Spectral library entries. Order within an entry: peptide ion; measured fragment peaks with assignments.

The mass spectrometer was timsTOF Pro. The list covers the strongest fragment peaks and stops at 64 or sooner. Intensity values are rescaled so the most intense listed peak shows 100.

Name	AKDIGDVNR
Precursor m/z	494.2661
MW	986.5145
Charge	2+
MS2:
228.172,10%
244.128,7% <int(KD)>
272.125,15% <int(GDV)>
280.130,5%
298.156,6%
303.191,5%
313.224,5%
315.167,15% <b3>
355.182,7%
363.728,6%
385.205,9%
388.232,28% <y3>
398.215,6%
400.213,7%
400.252,13%
416.227,6%
428.258,18% <b4>
428.744,14%
436.763,6%
437.253,11%
444.230,9%
444.734,16%
445.218,5%
458.742,20% <y8++>
459.247,21% <y8++ 13C>
463.738,8%
463.760,8%
468.225,6%
469.312,7%
482.191,5%
484.779,10%
485.267,10% <b5>
485.761,16%
485.993,5%
486.256,16%
486.275,10%
487.322,18%
503.259,17% <y4>
508.217,5%
509.207,6%
515.265,6%
527.319,5%
541.226,6%
545.267,9%
551.268,12%
560.230,10%
560.278,85% <y5>
615.330,5%
615.419,20%
622.301,23%
623.314,7%
630.271,32%
632.295,5%
649.797,6%
660.298,26%
673.362,62% <y6>
691.313,8%
705.354,6%
715.376,6%
743.356,19%
759.360,48%
788.391,100% <y7>
792.357,10%
792.372,5%
Confidence: 0.99

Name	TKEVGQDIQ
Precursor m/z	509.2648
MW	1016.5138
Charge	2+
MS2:
230.149,6% <b2>
240.132,5%
260.160,5% <y2>
284.087,15%
285.154,9% <int(VGQ)>
286.137,10% <int(EVG)>
301.113,52% <int(GQD)>
322.173,5% <b6++>
323.171,4%
341.187,7%
342.184,4%
351.164,7%
356.184,6%
357.213,4% <int(KEV)>
359.191,44% <b3>
369.174,11%
371.174,12% <b7-NH3++>
375.187,11% <y3>
379.687,36% <b7++>
385.206,25%
386.204,15%
396.191,12%
397.169,6%
400.183,18% <int(VGQD)>
401.167,5%
414.197,16% <int(EVGQ)>
414.232,4% <int(KEVG)>
422.235,9%
430.263,15% <a4>
442.231,5%
458.261,47% <b4>
467.219,5%
485.272,6%
511.213,21%
513.257,8%
515.284,7% <b5>
522.269,4%
529.226,20%
542.292,7%
543.239,5% <y5-NH3>
553.254,5%
560.266,11% <y5>
587.301,4%
598.328,7%
614.324,8%
615.316,6%
625.332,9% <b6-H2O>
627.316,5%
643.338,32% <b6>
657.321,17%
659.299,5%
685.313,4%
740.356,7% <b7-H2O>
741.338,10% <b7-NH3>
741.365,8%
742.413,9%
758.367,100% <b7>
772.382,6%
788.379,5% <y7>
798.403,5%
843.451,17% <a8>
853.440,4% <b8-H2O>
854.432,8%
871.449,18% <b8>
Confidence: 0.99

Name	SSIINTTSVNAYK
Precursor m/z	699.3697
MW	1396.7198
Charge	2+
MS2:
213.087,15%
270.142,50% <b3-H2O>
288.154,100% <b3>
289.151,13%
356.198,18%
357.174,26%
369.122,21%
372.186,17% <int(SVNA)>
373.241,19%
393.191,16%
400.700,18%
401.112,15%
401.240,20% <b4>
402.192,11%
410.066,20%
420.551,15%
428.247,12% <int(SIIN)>
430.031,12%
433.230,14% <y8-H2O++>
433.740,13%
462.190,12%
471.733,14%
485.252,12%
491.237,13%
495.263,13% <y4>
498.257,12% <b5-NH3>
501.242,17%
505.101,12%
508.273,13%
521.804,13%
527.710,13%
537.270,14%
547.294,14%
547.784,27%
555.846,12%
556.791,13%
560.259,12%
571.307,15%
578.810,19%
589.251,14%
612.328,12% <y11++>
641.876,13%
648.892,12%
670.305,12%
670.321,13%
673.312,14%
677.851,15%
681.358,41% <y6>
690.307,15%
690.796,13%
691.841,12%
701.075,12%
717.379,12% <b7>
782.399,57% <y7>
802.434,12%
858.958,12%
865.440,13% <y8-H2O>
883.450,51% <y8>
939.397,15%
965.931,17%
981.476,15%
997.495,54% <y9>
1110.574,14% <y10>
1111.567,16%
Confidence: 0.99

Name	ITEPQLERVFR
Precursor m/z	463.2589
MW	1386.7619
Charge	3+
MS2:
210.053,5%
216.095,4%
225.123,4%
233.060,4%
235.103,5%
254.577,3%
275.051,4%
306.150,3%
328.581,3%
331.126,4%
337.150,8%
339.198,4%
347.997,4%
349.021,4%
352.673,3%
367.524,4%
378.597,3%
383.661,3%
384.732,3%
387.144,4%
391.582,3%
420.223,3%
421.254,4% <y3>
442.130,4%
444.257,3%
447.176,3%
450.233,5%
453.671,3%
455.161,3%
456.751,4%
474.274,9% <y7++>
475.158,4%
480.209,4%
486.246,3%
504.791,4%
505.776,3%
514.223,3%
514.289,13% <y8-NH3++>
518.754,4%
522.801,95% <y8++>
522.892,3%
527.241,3%
533.304,3%
557.310,4%
560.336,3%
578.314,14% <y9-H2O++>
585.269,4%
587.322,43% <y9++>
606.820,4%
615.831,5%
624.297,4%
629.328,3% <y10-NH3++>
632.220,3%
637.845,100% <y10++>
638.822,3%
643.839,5%
649.857,3%
650.209,4%
689.298,3%
689.374,6% <y5-NH3>
737.229,3%
813.450,3%
931.513,4%
1027.567,3% <y8-NH3>
Confidence: 0.99

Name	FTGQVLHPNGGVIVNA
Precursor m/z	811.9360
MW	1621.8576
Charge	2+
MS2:
199.108,7%
221.129,9% <a2>
242.087,6%
243.109,11%
249.122,10% <b2>
269.109,6%
269.160,18%
286.135,7% <y3-NH3>
303.167,8% <y3>
328.184,8%
368.227,17%
386.203,8% <int(TGQV)>
417.154,16%
417.254,6%
471.293,6%
490.153,22%
496.281,16%
501.119,16%
518.151,19%
533.265,10% <b5>
535.297,10%
537.299,10% <y11-NH3++>
544.131,9%
546.270,13% <b11-NH3++>
551.320,6%
553.307,59%
554.781,20% <b11++>
555.307,10% <y6-NH3>
560.162,10%
562.273,7%
574.209,6%
586.157,6%
587.169,7%
587.322,8%
590.316,20%
603.166,7%
604.313,72% <b12++>
612.372,11%
639.171,7%
642.827,6%
646.354,10% <b6>
647.365,26%
654.355,100%
656.189,29%
658.183,10%
660.854,41% <b13++>
661.356,46% <b13++ 13C>
674.203,34%
708.850,7%
710.385,12% <b14++>
715.321,10%
751.234,7%
767.413,6% <b15++>
767.440,61%
768.410,13%
783.414,13% <b7>
797.857,7%
819.243,9%
837.269,8%
840.265,6%
855.271,9%
930.514,10%
977.528,6% <y10>
1017.546,8%
Confidence: 0.99

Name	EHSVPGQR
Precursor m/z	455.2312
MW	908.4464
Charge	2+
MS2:
218.121,3%
221.106,8%
225.096,4% <int(HS)>
239.114,5% <a2>
249.095,15% <b2-H2O>
249.124,3%
250.082,3%
260.108,3%
267.108,25% <b2>
268.102,2%
268.121,3%
268.826,3%
318.119,5%
336.128,10% <b3-H2O>
337.136,3%
343.171,5% <y3-NH3>
348.613,2%
354.140,11% <b3>
371.172,3%
381.703,3% <y7-H2O++>
389.196,5%
390.706,15% <y7++>
391.213,5%
392.724,4%
396.713,3%
397.218,3%
405.159,3%
411.243,3%
417.187,14%
422.218,3%
424.238,3%
425.217,6%
425.628,2%
427.224,4%
435.199,10% <b4-H2O>
436.430,4%
437.218,4%
437.713,7%
440.228,17% <y4-NH3>
444.874,4%
446.226,13% <prec-H2O++>
448.866,6%
449.201,3%
451.242,4%
451.438,3%
457.251,93% <y4>
471.733,3%
519.945,5%
520.276,3%
528.735,4%
533.250,3%
536.607,3%
539.296,3% <y5-NH3>
556.318,23% <y5>
560.274,2%
567.777,4%
578.256,7%
601.273,4%
625.346,3% <y6-H2O>
632.297,5%
643.352,100% <y6>
780.417,3%
781.411,3%
819.397,3%
Confidence: 0.99